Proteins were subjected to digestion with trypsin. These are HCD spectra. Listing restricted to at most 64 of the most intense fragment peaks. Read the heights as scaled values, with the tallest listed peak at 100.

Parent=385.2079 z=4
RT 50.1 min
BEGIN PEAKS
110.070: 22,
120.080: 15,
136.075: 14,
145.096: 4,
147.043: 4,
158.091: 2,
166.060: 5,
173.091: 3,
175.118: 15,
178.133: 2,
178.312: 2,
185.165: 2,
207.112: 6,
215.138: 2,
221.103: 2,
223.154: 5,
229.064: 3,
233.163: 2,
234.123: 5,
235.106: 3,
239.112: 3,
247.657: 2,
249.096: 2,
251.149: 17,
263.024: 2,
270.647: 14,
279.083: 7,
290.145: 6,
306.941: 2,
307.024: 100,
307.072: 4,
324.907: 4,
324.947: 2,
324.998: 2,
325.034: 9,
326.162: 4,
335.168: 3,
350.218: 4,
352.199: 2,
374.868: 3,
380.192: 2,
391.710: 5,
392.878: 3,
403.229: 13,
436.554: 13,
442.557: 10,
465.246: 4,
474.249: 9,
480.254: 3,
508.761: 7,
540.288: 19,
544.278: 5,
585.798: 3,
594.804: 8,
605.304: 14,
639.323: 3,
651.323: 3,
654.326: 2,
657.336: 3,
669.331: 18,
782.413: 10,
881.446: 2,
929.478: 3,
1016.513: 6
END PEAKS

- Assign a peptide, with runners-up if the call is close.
    VLHTASFLEHIDR | 0.99

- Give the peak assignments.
  110.07 → imm H
120.08 → imm F
145.10 → int TA-CO
158.09 → y1-NH3
173.09 → int TA
175.12 → y1
185.17 → a2
207.11 → int SF-CO
221.10 → int HT-H2O
223.15 → int LH-CO
235.11 → int SF
239.11 → int HT
251.15 → int LH
270.65 → y4++
290.15 → y2
326.16 → y5-H2O++
335.17 → y5++
350.22 → b3
352.20 → int LHT
380.19 → int LEH
391.71 → y6++
403.23 → y3
442.56 → y11+++
465.25 → y7++
480.25 → y12+++
508.76 → y8++
540.29 → y4
544.28 → y9++
585.80 → y10-H2O++
594.80 → y10++
651.32 → y5-H2O
654.33 → y11-H2O++
669.33 → y5
782.41 → y6
929.48 → y7
1016.51 → y8